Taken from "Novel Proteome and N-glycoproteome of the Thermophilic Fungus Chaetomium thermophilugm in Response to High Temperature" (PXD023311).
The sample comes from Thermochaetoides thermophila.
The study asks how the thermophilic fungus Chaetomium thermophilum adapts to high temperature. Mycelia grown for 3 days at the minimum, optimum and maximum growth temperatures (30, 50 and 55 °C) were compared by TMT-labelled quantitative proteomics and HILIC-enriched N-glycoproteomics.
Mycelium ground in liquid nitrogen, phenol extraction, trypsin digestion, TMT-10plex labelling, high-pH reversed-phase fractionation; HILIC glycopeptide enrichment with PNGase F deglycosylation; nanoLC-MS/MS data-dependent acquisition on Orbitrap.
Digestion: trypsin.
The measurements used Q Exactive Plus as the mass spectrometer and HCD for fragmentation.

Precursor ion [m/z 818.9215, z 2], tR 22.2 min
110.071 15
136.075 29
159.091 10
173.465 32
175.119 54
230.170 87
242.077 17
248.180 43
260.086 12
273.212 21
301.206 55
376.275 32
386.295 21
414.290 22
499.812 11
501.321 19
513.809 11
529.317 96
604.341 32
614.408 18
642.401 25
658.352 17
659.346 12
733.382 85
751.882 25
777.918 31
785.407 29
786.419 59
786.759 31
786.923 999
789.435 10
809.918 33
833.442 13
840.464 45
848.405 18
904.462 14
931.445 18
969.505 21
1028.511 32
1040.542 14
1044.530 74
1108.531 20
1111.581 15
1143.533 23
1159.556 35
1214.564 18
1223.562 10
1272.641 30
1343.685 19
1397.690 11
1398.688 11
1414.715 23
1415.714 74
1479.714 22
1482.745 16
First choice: [TMT6plex]-AIDLM[Oxidation]DEAASSLR
How sure: 0.99
Alternative assignments: none found
Calculated mass: 1635.8341 Da | Precursor error: -3.4 ppm | Share of listed intensity explained: 74% | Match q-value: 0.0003 | Protein: Putative heat shock protein (CTHT_0058070, G0SCQ6) | Protein positions: 311-323
Fragment assignments:
- y1, 175.119
- cleaved tag, 230.170
- a1, 273.212
- b1, 301.206
- a2, 386.295
- b2, 414.290
- a3, 501.321
- b3, 529.317
- y6, 604.341
- a4, 614.408
- b4, 642.401
- y7, 733.382
- precursor-CH4SO++, 786.923
- b5, 789.435
- precursor-H2O++, 809.918
- b6-CH4SO, 840.464
- y8, 848.405
- b6, 904.462
- y9-CH4SO, 931.445
- b7-CH4SO, 969.505
- b8-CH4SO, 1040.542
- y10-CH4SO, 1044.530
- y10, 1108.531
- b9-CH4SO, 1111.581
- y11-CH4SO, 1159.556
- y11, 1223.562
- y12-CH4SO, 1272.641